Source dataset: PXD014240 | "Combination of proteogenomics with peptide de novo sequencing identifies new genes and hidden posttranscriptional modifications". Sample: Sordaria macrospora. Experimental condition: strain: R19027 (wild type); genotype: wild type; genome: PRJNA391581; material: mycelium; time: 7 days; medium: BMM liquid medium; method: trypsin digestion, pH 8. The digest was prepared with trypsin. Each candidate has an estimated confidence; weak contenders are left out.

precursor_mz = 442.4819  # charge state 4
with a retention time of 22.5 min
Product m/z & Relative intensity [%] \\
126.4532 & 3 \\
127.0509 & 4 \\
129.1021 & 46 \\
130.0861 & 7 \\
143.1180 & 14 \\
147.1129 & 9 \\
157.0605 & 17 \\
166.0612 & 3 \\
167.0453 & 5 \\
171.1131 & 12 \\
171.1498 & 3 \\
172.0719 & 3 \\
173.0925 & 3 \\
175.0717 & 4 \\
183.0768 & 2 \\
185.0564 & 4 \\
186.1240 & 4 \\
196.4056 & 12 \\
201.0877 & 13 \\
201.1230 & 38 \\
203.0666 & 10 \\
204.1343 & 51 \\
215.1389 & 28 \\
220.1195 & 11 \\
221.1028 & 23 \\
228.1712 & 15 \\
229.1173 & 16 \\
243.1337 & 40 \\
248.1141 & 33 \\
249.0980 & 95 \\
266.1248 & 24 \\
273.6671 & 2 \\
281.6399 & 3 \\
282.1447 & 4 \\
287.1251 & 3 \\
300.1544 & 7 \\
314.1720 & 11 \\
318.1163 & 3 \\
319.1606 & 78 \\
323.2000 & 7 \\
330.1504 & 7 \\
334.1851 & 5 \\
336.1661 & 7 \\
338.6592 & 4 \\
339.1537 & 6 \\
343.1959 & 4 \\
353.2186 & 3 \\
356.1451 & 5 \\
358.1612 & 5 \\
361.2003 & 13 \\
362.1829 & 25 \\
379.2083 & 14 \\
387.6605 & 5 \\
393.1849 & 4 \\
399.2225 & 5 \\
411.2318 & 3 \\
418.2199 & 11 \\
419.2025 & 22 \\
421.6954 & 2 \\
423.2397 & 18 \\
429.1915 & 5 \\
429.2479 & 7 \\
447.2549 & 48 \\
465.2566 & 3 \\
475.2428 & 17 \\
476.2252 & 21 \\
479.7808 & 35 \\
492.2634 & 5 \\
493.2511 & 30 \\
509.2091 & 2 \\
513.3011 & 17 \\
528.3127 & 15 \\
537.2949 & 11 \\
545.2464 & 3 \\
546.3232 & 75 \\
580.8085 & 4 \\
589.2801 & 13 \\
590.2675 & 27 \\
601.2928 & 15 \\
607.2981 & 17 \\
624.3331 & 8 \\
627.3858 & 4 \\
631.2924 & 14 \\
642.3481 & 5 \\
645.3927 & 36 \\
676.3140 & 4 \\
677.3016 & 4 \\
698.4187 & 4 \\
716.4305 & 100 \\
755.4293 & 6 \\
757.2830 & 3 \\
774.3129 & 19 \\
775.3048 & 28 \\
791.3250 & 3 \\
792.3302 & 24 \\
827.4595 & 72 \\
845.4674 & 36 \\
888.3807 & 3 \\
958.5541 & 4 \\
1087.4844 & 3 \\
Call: QHIGGNSDLEAVVKN[Deamidated]GK
Reliability: 0.99
Other possibilities: none in contention
Chemical formula: C74H123N23O27
Cleavages seen: 14 of 16
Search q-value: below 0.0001
Source protein: Glutaredoxin domain-containing protein (SMACR_03922, A0A8S9A1F4)
Location: 165-181
Species: Sordaria macrospora
Precursor neutral mass: 1765.898 Da
Order not shown by the fragments: Q1-H2
Matched peaks:
y_1-18 129.10
y_1-17 130.09
internal IG-28 143.12
y_1 147.11
internal IG 171.11
internal GN 172.07
internal EA-28 173.09
internal SD-28 175.07
internal EA-18 183.08
internal SD-18 185.06
y_2-18 186.12
internal EA 201.09
internal DL-28 201.12
internal SD 203.07
y_2 204.13
internal LE-28 215.14
internal VK 228.17
internal DL 229.12
internal LE 243.13
b_2-18 248.11
b_2-17 249.10
b_2 266.12
y_5^2 273.67
internal EAV-18 282.14
internal EAV 300.15
internal LEA 314.17
y_3 319.16
y_6^2 323.20
b_7-18^2 338.66
b_7-17^2 339.15
internal VKN[Deamidated] 343.20
internal DLE 358.16
b_3-18 361.20
b_3-17 362.18
b_3 379.21
internal EAVV 399.22
b_4-18 418.22
b_4-17 419.20
y_8^2 423.24
y_4-18 429.25
y_4 447.25
a_5 465.26
b_5-18 475.24
b_5-17 476.23
y_9^2 479.78
b_5 493.25
y_10^2 537.29
y_5 546.32
y_11^2 580.81
b_6-18 589.28
b_6-17 590.27
b_6 607.30
y_6 645.39
b_7-18 676.31
b_7-17 677.30
y_7 716.43
b_8-17 792.33
y_8-18 827.46
y_8 845.47
y_9 958.55